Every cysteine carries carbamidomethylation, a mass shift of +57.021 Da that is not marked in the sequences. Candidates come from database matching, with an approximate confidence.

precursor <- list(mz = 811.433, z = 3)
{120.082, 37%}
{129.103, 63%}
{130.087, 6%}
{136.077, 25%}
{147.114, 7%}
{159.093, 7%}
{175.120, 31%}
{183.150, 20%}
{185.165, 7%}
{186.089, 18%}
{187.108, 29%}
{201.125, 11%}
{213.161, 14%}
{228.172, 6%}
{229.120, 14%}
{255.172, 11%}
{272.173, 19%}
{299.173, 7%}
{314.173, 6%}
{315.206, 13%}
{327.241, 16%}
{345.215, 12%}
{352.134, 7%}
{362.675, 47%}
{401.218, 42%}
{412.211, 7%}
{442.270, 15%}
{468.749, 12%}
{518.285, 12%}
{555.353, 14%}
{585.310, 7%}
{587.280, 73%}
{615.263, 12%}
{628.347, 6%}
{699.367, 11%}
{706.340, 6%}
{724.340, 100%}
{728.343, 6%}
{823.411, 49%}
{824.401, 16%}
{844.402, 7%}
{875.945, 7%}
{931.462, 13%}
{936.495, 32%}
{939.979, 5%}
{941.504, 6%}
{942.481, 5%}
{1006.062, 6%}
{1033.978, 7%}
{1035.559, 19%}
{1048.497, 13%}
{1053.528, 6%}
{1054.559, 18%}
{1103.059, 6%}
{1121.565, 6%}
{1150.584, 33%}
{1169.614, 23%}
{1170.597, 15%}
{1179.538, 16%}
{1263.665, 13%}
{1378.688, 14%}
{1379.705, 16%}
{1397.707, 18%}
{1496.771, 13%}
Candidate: KVVDLQEELDIDVLVHGEPER
Reliability: secure, 99%
Formula: C106H174N28O37
Calculated mass: 2431.2595 Da
Backbone bonds with an ion: 15 of 20
Peak identities: y1 (175.120), internal VL-CO (185.165), internal DL-CO (201.125), internal VL (213.161), b2 (228.172), internal DL (229.120), internal VVD (314.173), b3 (327.241), y6^2+ (362.675), y3 (401.218), y7^2+ (412.211), b4 (442.270), y8^2+ (468.749), y9^2+ (518.285), b5 (555.353), b10^2+ (585.310), y5 (587.280), b12^2+ (699.367), y6-H2O (706.340), y6 (724.340), y7 (823.411), y8 (936.495), b8 (941.504), y9 (1035.559), y18^2+ (1053.528), y19^2+ (1103.059), y10 (1150.584), b10 (1169.614), y11 (1263.665), y12 (1378.688), b12-H2O (1379.705), b12 (1397.707), b13 (1496.771)

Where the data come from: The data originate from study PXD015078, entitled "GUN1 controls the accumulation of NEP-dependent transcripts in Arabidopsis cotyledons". The analysed material came from Arabidopsis thaliana. Conditions of this sample: strain: Col-0; genotype: wild type; material: seedlings (cotyledons); treatment: lincomycin; time: 6 days after sowing; extract: soluble protein fraction. Proteins were digested with trypsin. Run on Q Exactive.